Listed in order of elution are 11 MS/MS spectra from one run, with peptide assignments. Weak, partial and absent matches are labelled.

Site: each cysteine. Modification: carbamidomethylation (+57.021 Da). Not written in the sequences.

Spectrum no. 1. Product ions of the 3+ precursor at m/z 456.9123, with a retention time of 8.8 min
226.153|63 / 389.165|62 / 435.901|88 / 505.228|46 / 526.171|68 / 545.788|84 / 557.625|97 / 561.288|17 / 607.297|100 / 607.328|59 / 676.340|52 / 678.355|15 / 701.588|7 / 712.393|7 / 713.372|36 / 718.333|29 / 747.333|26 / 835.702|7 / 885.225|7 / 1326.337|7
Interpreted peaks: none
Best candidate: no reliable match
Precursor neutral mass: 1367.715 Da

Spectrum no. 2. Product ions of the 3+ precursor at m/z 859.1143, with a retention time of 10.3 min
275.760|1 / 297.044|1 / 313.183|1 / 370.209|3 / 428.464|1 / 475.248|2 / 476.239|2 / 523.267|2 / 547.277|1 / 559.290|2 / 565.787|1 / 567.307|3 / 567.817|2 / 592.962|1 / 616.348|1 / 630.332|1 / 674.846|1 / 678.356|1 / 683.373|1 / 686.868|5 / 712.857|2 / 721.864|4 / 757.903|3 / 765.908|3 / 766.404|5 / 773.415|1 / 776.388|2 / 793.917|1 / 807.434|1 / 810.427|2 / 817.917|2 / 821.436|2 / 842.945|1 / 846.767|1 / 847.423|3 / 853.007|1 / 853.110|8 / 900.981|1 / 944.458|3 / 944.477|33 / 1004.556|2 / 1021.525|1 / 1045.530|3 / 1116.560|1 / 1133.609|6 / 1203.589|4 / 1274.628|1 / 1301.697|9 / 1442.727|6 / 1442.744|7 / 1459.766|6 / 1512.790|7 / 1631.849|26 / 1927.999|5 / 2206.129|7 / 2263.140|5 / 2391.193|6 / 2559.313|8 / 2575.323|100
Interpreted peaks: none
Best candidate: no confident match
Precursor neutral mass: 2574.321 Da

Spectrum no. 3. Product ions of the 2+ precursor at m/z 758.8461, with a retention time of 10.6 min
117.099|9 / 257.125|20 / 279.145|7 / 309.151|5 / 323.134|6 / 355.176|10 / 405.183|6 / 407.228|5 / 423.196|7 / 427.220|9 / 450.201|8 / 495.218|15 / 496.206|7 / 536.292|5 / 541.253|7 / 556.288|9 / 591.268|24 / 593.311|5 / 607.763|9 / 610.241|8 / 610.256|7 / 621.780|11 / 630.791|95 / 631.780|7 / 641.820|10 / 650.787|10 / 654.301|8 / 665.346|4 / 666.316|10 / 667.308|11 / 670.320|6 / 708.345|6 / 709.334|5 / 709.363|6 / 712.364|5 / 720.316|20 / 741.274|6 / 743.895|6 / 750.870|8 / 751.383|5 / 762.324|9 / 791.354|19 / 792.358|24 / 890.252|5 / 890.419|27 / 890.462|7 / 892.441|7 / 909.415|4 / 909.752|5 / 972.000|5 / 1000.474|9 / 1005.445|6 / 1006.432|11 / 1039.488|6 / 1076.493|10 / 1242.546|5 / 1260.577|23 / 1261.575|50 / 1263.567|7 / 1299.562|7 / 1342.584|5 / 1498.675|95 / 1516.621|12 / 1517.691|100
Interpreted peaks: 791.354 is y7, 890.419 is y8 +V, 1005.445 is y9 +D, 1076.493 is y10 +A, 1260.577 is y12 +PS, 630.791 is y12^2+, 666.316 is y13^2+ +A, 257.125 is b3 +QGA, 1342.584 is b14, 1242.546 is y12-H2O, 621.780 is y12-H2O^2+, 423.196 is b5-H2O, 495.218 is b6-NH3, 610.241 is b7-NH3, 708.345 is b8-H2O
Best candidate: QGAPSADVTEEAADR [almost certain]
Precursor neutral mass: 1515.678 Da

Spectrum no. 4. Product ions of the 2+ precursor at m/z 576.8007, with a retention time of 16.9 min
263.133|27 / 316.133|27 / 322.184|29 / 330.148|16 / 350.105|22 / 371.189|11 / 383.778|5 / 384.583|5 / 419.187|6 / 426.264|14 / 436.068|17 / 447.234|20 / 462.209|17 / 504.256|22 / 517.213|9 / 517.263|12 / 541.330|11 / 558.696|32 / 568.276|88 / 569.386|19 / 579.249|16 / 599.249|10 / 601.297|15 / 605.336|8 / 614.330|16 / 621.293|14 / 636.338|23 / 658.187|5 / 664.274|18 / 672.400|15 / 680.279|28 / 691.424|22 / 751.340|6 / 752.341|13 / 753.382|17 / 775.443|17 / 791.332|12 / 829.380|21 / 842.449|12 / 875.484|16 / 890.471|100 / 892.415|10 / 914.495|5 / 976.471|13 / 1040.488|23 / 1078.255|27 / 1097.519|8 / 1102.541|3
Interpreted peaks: none
Best candidate: no peptide assigned
Precursor neutral mass: 1151.587 Da

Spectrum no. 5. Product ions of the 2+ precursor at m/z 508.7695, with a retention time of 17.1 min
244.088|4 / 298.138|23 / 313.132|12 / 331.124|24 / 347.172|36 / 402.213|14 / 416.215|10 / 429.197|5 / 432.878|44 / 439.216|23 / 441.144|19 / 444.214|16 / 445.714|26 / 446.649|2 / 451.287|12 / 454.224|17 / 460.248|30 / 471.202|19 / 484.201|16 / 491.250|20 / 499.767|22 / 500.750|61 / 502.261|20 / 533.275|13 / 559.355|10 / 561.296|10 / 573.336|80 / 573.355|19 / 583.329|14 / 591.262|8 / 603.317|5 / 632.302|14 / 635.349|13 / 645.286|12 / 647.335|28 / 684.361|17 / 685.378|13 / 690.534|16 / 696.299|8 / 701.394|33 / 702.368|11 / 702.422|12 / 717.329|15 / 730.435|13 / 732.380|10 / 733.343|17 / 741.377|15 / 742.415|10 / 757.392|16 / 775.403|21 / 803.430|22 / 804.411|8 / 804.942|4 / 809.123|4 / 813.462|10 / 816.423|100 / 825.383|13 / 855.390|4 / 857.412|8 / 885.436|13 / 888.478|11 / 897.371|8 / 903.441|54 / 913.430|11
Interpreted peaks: 347.172 is y3 +DGR, 460.248 is y4 +L, 573.336 is y5 +L, 701.394 is y6 +Q, 816.423 is y7 +D, 903.441 is y8 +S, 444.214 is b4, 684.361 is y6-NH3, 885.436 is y8-H2O, 298.138 is b3-H2O, 825.383 is b8-NH3, 416.215 is a4, 499.767 is precursor-H2O^2+, 331.124 is int SDQ
Best candidate: ISDQLLDGR [highly likely]
Precursor neutral mass: 1015.524 Da

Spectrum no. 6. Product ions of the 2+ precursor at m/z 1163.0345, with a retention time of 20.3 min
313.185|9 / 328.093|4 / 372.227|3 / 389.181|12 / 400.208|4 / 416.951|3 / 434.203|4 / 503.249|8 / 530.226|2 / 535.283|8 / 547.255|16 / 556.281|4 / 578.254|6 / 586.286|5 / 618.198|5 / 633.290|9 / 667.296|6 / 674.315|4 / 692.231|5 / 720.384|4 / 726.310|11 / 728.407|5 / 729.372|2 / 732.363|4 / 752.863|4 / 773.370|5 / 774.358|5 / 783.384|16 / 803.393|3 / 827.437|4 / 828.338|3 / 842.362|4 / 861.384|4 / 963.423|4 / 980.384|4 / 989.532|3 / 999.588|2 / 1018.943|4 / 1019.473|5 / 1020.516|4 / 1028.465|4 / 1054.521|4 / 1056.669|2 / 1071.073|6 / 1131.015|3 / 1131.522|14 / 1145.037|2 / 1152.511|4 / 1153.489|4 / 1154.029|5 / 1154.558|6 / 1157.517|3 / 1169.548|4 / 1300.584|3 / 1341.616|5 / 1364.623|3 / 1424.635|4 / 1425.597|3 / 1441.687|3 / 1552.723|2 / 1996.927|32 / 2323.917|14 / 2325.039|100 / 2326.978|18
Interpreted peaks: 783.384 is y6, 963.423 is y17^2+, 547.255 is b5, 1028.465 is b10, 1157.517 is b11 +E, 1018.943 is y18-NH3^2+, 530.226 is b5-NH3, 1425.597 is b14-H2O, 1154.029 is precursor-H2O^2+, 2325.039 is precursor
Best candidate: SAIQM[+15.9949]PESPAEDGNVGQM[+15.9949]LYR [more likely than not]
Precursor neutral mass: 2324.054 Da

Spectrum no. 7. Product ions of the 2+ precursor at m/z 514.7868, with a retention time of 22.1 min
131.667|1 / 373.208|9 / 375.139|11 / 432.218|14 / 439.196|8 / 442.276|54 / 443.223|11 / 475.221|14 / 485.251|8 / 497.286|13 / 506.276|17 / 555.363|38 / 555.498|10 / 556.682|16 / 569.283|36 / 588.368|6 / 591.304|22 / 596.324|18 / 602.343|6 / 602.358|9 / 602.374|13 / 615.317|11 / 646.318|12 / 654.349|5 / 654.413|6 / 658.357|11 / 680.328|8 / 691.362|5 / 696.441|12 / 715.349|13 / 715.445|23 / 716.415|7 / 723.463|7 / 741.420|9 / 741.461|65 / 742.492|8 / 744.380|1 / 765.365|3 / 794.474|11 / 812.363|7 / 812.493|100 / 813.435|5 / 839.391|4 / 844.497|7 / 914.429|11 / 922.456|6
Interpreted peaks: 442.276 is y4, 555.363 is y5 +L, 741.461 is y7 +SV, 812.493 is y8 +A, 723.463 is y7-H2O, 794.474 is y8-H2O, 569.283 is b6-H2O, 506.276 is precursor-NH3^2+
Best candidate: SEASVLPGIR [about even]
Precursor neutral mass: 1027.559 Da

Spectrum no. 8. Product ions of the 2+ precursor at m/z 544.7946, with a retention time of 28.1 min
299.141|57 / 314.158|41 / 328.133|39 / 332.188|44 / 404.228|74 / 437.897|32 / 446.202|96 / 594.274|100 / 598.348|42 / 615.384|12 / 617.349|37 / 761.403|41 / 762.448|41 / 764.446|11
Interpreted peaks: 332.188 is y3 +NAK, 615.384 is y6 +LVA, 762.448 is y7 +F, 598.348 is y6-NH3, 299.141 is a2, 446.202 is a3
Best candidate: YYFLVANAK [more likely than not]
Precursor neutral mass: 1087.575 Da

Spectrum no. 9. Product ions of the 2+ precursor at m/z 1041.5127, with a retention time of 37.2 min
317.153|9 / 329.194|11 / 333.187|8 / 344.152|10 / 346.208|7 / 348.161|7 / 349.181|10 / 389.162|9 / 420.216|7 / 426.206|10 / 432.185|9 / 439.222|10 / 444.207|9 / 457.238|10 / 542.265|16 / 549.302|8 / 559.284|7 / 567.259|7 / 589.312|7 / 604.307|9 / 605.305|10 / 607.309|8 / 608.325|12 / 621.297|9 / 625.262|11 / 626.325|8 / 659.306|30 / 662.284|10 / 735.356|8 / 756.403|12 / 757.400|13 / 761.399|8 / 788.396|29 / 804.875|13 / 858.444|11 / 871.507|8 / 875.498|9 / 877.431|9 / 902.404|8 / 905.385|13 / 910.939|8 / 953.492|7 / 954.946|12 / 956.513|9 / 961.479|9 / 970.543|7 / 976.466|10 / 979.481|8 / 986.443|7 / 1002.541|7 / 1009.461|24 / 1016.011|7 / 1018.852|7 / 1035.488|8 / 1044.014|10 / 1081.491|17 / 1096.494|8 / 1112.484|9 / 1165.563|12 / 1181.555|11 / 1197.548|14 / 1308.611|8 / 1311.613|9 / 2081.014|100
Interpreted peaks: none
Best candidate: no peptide assigned
Precursor neutral mass: 2081.011 Da

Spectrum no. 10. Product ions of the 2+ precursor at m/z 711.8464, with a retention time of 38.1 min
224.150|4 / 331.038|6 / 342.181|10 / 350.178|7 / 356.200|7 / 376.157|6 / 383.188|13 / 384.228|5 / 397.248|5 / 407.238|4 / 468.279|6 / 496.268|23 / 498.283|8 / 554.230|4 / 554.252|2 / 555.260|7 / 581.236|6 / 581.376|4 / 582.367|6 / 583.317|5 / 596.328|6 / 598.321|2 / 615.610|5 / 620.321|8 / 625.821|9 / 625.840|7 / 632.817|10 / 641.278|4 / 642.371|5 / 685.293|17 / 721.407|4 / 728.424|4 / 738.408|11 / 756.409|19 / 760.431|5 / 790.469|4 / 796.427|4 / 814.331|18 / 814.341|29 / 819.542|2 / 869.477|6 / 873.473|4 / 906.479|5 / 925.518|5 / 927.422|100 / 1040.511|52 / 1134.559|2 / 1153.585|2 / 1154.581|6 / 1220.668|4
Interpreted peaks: none
Best candidate: not identified
Precursor neutral mass: 1421.678 Da

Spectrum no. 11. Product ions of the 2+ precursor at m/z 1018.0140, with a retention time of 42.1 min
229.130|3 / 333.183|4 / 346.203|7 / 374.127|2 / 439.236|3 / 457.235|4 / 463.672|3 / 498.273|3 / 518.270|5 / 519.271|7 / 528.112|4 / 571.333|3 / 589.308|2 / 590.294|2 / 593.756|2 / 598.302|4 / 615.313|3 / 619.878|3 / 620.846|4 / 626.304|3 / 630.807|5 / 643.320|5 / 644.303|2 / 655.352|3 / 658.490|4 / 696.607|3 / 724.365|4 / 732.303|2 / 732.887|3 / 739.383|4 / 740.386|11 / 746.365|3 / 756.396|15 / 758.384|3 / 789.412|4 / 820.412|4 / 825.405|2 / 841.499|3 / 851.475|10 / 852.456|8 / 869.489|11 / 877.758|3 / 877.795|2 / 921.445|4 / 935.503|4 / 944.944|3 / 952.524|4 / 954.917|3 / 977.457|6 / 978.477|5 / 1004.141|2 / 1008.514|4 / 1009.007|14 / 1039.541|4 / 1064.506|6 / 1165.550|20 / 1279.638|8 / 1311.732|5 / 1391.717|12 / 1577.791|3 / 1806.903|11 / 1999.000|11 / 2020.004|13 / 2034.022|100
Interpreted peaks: none
Best candidate: unidentified
Precursor neutral mass: 2034.013 Da
Several fragments fit a peptide of similar m/z: INTQWLLTSGTTEANAWK (2+), giving 518.270 is y4, 589.308 is y5, 643.320 is b5, 869.489 is b7, 1064.506 is y10, 1165.550 is y11, 1391.717 is y13, 1577.791 is y14, 1806.903 is y16

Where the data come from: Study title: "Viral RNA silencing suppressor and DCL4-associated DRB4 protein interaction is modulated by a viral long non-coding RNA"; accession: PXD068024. The sample under study is from Nicotiana benthamiana. The sample: material: leaf; treatment: TurboID-EYFP-p14 (bait); extract: streptavidin enrichment of biotinylated proteins; dose: 200 µM biotin; time: 40 h post-infiltration plus 6 h biotin; method: timsTOF Pro 2, DDA. Proteolytic enzyme: trypsin.